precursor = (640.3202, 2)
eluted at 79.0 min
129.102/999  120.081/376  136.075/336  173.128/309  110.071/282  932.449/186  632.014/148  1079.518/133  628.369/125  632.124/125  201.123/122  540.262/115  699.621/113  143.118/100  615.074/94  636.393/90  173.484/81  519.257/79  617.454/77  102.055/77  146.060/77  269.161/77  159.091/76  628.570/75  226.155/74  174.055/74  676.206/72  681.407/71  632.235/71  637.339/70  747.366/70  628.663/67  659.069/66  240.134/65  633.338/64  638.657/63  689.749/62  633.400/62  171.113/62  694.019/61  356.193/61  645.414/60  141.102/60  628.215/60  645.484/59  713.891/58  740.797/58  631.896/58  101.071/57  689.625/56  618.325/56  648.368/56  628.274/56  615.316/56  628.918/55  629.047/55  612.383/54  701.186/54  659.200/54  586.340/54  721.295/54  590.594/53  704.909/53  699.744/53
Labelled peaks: 269.161: y2 +HL, 356.193: y3 +S, 519.257: y4 +Y, 618.325: y5 +V, 747.366: y6 +E, 932.449: y8 +GQ, 1079.518: y9 +F, 540.262: y9++, 201.123: b2 +SL, 173.128: a2, 101.071: immonium Q, 102.055: immonium E, 110.071: immonium H, 120.081: immonium F, 136.075: immonium Y
Assignment: SLFGQEVYSHL
Confidence: 99%
Modified residues: none
Molecular formula: C59H86N14O18
Calculated monoisotopic mass: 1278.6245 Da
Mass error: +1.1 ppm
Backbone bonds with an ion: 7 of 10
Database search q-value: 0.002
Source protein: Mitochondrial 10-formyltetrahydrofolate dehydrogenase (ALDH1L2, Q3SY69)
Residues: 31-41
Species: Homo sapiens
Residues whose order the peaks leave open: S1-L2, G4-Q5, H10-L11

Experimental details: The sample material stems from Homo sapiens. Take into account that no protease digestion was applied to these peptides. Recorded with HCD fragmentation (instrument: Orbitrap Fusion).